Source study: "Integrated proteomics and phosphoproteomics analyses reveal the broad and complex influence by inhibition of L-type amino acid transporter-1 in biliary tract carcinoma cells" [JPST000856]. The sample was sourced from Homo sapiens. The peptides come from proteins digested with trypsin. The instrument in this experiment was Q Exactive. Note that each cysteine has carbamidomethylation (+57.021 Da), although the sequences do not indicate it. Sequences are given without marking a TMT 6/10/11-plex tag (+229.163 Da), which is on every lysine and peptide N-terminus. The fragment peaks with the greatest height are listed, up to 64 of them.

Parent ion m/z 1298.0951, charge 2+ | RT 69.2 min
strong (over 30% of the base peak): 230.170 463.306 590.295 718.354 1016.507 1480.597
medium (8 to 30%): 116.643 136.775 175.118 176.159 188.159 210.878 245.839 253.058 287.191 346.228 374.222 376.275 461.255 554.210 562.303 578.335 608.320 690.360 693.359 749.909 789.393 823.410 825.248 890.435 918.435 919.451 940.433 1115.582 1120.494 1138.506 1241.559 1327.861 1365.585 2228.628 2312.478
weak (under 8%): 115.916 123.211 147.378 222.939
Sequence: GSSEQAESDNMDVPPEDDSK - high
Modifications: only the fixed ones
Calculated mass: 2594.1696 Da
Intensity explained: 77%
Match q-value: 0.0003
From protein: Interleukin enhancer-binding factor 3 (ILF3, Q12906)
Observed mass: 2594.176 Da
Order not fixed by the main ion series: S8-D9, N10-M11, P15-E16
Fragment annotation:
463.306: y2
1016.507: y7
230.170: intact tag
718.354: b5
590.295: b4
1480.597: b12
578.335: y3
919.451: y6
562.303: a4
789.393: b6
918.435: b7
1120.494: b9
690.360: a5
1115.582: y8
461.255: b3
554.210: PPEDD internal
693.359: y4
346.228: a2
374.222: b2
287.191: b1
376.275: y1
890.435: a7
1365.585: b11